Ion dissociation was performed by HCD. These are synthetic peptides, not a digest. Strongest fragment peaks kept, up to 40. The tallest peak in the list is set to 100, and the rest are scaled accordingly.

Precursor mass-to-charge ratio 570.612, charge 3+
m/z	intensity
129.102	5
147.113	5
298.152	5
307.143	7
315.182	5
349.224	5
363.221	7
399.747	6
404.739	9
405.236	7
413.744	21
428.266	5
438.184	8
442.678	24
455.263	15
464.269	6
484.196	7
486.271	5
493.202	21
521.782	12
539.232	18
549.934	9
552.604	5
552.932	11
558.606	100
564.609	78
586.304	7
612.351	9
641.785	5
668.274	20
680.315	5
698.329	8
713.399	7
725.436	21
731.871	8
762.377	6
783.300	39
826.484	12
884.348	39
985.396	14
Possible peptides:
* WKLPSLTTDETMC[Carbamidomethyl]K	confident
Molecular formula: C74H120N18O24S2
Theoretical neutral mass: 1708.8164 Da
Cleavages seen: 12 of 13
Measured neutral mass: 1708.814 Da
Order not shown by the fragments: P4-S5
Peak labels:
564.609	p-H2O^3+
783.300	y6
884.348	y7
442.678	y7^2+
493.202	y8^2+
413.744	b7^2+
725.436	b6
668.274	y5
539.232	y4
455.263	b8-H2O^2+
985.396	y8
826.484	b7
521.782	b9^2+
612.351	b5
404.739	b7-H2O^2+
698.329	y12^2+
438.184	y3
484.196	y8-H2O^2+
307.143	y2
363.221	b6^2+
405.236	b7-NH3^2+
586.304	b10^2+
464.269	b8^2+
762.377	y13^2+
315.182	b2
129.102	y1-H2O
147.113	y1
641.785	y11^2+
298.152	b2-NH3
428.266	b3